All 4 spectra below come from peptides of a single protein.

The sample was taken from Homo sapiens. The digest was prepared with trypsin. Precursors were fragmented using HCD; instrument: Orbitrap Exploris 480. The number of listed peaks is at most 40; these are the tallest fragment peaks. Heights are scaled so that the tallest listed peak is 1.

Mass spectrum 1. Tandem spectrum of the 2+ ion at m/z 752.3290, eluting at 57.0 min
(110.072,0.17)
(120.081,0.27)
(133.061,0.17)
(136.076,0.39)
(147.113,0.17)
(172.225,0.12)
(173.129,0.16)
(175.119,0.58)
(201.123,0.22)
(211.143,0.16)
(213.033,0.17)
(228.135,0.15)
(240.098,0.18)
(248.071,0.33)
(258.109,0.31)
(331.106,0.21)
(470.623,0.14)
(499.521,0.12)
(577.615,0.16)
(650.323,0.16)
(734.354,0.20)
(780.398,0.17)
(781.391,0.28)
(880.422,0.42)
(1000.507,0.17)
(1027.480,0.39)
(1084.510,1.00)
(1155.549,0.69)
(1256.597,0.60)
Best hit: SC(cam)TAGFETNVFDR (prob. 99%)
Peak annotations:
(110.072,0.17) n/a
(120.081,0.27) imm(F)
(133.061,0.17) n/a
(136.076,0.39) n/a
(147.113,0.17) n/a
(172.225,0.12) n/a
(173.129,0.16) n/a
(175.119,0.58) y1
(201.123,0.22) n/a
(211.143,0.16) n/a
(213.033,0.17) n/a
(228.135,0.15) n/a
(240.098,0.18) n/a
(248.071,0.33) b2
(258.109,0.31) n/a
(331.106,0.21) b3-H2O
(470.623,0.14) n/a
(499.521,0.12) n/a
(577.615,0.16) n/a
(650.323,0.16) y5
(734.354,0.20) y6-NH3
(780.398,0.17) n/a
(781.391,0.28) n/a
(880.422,0.42) y7
(1000.507,0.17) n/a
(1027.480,0.39) y8
(1084.510,1.00) y9
(1155.549,0.69) y10
(1256.597,0.60) y11

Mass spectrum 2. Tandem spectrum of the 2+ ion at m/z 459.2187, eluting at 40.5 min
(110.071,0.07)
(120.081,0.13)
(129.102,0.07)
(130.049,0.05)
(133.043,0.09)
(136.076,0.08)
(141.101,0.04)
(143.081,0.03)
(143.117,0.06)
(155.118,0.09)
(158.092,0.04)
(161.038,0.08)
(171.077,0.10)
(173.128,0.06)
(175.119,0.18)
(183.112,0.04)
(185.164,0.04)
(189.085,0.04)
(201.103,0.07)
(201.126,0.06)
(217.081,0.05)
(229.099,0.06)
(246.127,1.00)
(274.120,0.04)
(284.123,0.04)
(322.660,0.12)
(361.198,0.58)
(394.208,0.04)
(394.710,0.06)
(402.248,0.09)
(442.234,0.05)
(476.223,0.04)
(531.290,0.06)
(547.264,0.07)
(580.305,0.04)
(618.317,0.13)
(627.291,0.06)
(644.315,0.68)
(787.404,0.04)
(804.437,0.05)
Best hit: C(cam)IPADWR (prob. 99%)
Peak annotations:
(110.071,0.07) n/a
(120.081,0.13) n/a
(129.102,0.07) n/a
(130.049,0.05) n/a
(133.043,0.09) a1
(136.076,0.08) n/a
(141.101,0.04) n/a
(143.081,0.03) n/a
(143.117,0.06) n/a
(155.118,0.09) n/a
(158.092,0.04) y1-NH3
(161.038,0.08) n/a
(171.077,0.10) n/a
(173.128,0.06) n/a
(175.119,0.18) y1
(183.112,0.04) n/a
(185.164,0.04) n/a
(189.085,0.04) n/a
(201.103,0.07) n/a
(201.126,0.06) n/a
(217.081,0.05) n/a
(229.099,0.06) n/a
(246.127,1.00) a2
(274.120,0.04) b2
(284.123,0.04) internal-PAD
(322.660,0.12) y5 2+
(361.198,0.58) y2
(394.208,0.04) n/a
(394.710,0.06) n/a
(402.248,0.09) n/a
(442.234,0.05) n/a
(476.223,0.04) y3
(531.290,0.06) n/a
(547.264,0.07) y4
(580.305,0.04) n/a
(618.317,0.13) n/a
(627.291,0.06) y5-NH3
(644.315,0.68) y5
(787.404,0.04) n/a
(804.437,0.05) n/a

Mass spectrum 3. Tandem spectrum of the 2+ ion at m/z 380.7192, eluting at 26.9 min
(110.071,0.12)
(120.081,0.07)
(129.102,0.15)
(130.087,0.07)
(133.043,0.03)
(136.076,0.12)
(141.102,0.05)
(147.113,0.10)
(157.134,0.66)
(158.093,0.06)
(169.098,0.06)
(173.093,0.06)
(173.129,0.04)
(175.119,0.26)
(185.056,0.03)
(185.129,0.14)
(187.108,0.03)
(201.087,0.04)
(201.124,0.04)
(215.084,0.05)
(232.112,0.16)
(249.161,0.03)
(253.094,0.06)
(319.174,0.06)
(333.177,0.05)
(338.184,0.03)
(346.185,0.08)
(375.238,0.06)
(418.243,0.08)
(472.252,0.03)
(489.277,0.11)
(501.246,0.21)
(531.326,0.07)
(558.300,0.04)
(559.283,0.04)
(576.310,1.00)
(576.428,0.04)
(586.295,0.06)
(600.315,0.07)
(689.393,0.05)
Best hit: ALSNSLR (prob. 99%)
Peak annotations:
(110.071,0.12) n/a
(120.081,0.07) n/a
(129.102,0.15) n/a
(130.087,0.07) n/a
(133.043,0.03) n/a
(136.076,0.12) n/a
(141.102,0.05) n/a
(147.113,0.10) n/a
(157.134,0.66) a2
(158.093,0.06) y1-NH3
(169.098,0.06) n/a
(173.093,0.06) n/a
(173.129,0.04) internal-LS-CO
(175.119,0.26) y1
(185.056,0.03) n/a
(185.129,0.14) b2
(187.108,0.03) n/a
(201.087,0.04) n/a
(201.124,0.04) internal-LS
(215.084,0.05) n/a
(232.112,0.16) n/a
(249.161,0.03) n/a
(253.094,0.06) n/a
(319.174,0.06) n/a
(333.177,0.05) n/a
(338.184,0.03) n/a
(346.185,0.08) n/a
(375.238,0.06) y3
(418.243,0.08) n/a
(472.252,0.03) y4-NH3
(489.277,0.11) y4
(501.246,0.21) n/a
(531.326,0.07) n/a
(558.300,0.04) y5-H2O
(559.283,0.04) y5-NH3
(576.310,1.00) y5
(576.428,0.04) n/a
(586.295,0.06) n/a
(600.315,0.07) n/a
(689.393,0.05) y6

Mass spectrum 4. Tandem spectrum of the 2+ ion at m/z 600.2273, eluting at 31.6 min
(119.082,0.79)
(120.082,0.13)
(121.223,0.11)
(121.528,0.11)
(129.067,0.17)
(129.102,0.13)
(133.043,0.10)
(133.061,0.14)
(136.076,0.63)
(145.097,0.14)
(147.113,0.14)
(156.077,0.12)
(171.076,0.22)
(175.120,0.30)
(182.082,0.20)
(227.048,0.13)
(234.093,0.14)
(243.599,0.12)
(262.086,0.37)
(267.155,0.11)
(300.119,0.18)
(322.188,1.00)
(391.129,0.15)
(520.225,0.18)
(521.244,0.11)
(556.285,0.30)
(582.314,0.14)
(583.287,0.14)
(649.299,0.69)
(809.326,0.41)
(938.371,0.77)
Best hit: TC(cam)EC(cam)PDDFR (prob. 99%)
Peak annotations:
(119.082,0.79) n/a
(120.082,0.13) imm(F)
(121.223,0.11) n/a
(121.528,0.11) n/a
(129.067,0.17) n/a
(129.102,0.13) n/a
(133.043,0.10) imm(C(cam))
(133.061,0.14) n/a
(136.076,0.63) n/a
(145.097,0.14) n/a
(147.113,0.14) n/a
(156.077,0.12) n/a
(171.076,0.22) n/a
(175.120,0.30) y1
(182.082,0.20) n/a
(227.048,0.13) n/a
(234.093,0.14) a2
(243.599,0.12) n/a
(262.086,0.37) b2
(267.155,0.11) n/a
(300.119,0.18) n/a
(322.188,1.00) y2
(391.129,0.15) b3
(520.225,0.18) n/a
(521.244,0.11) n/a
(556.285,0.30) n/a
(582.314,0.14) n/a
(583.287,0.14) n/a
(649.299,0.69) y5
(809.326,0.41) y6
(938.371,0.77) y7

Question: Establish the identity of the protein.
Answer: Low-density lipoprotein receptor-related protein 2 (LRP2, P98164).